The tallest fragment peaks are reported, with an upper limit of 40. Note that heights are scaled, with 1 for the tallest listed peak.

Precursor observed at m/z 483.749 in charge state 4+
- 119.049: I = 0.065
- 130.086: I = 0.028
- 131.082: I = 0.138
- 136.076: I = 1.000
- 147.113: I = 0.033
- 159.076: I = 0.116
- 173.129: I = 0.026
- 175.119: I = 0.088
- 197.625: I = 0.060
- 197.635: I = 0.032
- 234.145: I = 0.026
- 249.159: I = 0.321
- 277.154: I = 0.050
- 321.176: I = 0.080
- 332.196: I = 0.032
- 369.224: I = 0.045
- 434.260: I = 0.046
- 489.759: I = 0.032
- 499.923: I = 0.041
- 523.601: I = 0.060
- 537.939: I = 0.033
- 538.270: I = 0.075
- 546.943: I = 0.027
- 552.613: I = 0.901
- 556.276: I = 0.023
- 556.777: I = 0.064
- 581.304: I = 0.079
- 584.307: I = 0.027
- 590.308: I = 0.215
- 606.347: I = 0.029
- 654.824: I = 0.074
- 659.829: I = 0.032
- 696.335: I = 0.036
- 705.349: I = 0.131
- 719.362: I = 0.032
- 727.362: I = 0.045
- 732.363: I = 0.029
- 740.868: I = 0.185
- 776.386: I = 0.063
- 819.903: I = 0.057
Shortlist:
- YLSAATGRPYRDTAAYR, very strong
Mods: none
Formula: C85H130N26O26
Intensity explained: 81%
Bond coverage: 8 of 16
Taxon: Homo sapiens
Precursor neutral mass: 1930.967 Da
Annotation:
- 119.049: I = 0.065 "?"
- 130.086: I = 0.028 "?"
- 131.082: I = 0.138 "internal SA-CO"
- 136.076: I = 1.000 "Y immonium"
- 147.113: I = 0.033 "?"
- 159.076: I = 0.116 "internal SA"
- 173.129: I = 0.026 "?"
- 175.119: I = 0.088 "y1+"
- 197.625: I = 0.060 "?"
- 197.635: I = 0.032 "?"
- 234.145: I = 0.026 "?"
- 249.159: I = 0.321 "a2+"
- 277.154: I = 0.050 "b2+"
- 321.176: I = 0.080 "?"
- 332.196: I = 0.032 "?"
- 369.224: I = 0.045 "?"
- 434.260: I = 0.046 "?"
- 489.759: I = 0.032 "?"
- 499.923: I = 0.041 "y13+++"
- 523.601: I = 0.060 "y14+++"
- 537.939: I = 0.033 "?"
- 538.270: I = 0.075 "?"
- 546.943: I = 0.027 "?"
- 552.613: I = 0.901 "y15+++"
- 556.276: I = 0.023 "?"
- 556.777: I = 0.064 "y9++"
- 581.304: I = 0.079 "y5+"
- 584.307: I = 0.027 "?"
- 590.308: I = 0.215 "y16+++"
- 606.347: I = 0.029 "?"
- 654.824: I = 0.074 "y11-NH3++"
- 659.829: I = 0.032 "?"
- 696.335: I = 0.036 "y6+"
- 705.349: I = 0.131 "y12-NH3++"
- 719.362: I = 0.032 "?"
- 727.362: I = 0.045 "?"
- 732.363: I = 0.029 "?"
- 740.868: I = 0.185 "y13-NH3++"
- 776.386: I = 0.063 "y14-NH3++"
- 819.903: I = 0.057 "y15-NH3++"

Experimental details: This one is from Homo sapiens. Sample conditions: strain: HEK293; material: cells; extract: total proteome; method: SILAC labelling; fraction: 03. The digest was prepared with trypsin. Method used for fragmentation: HCD.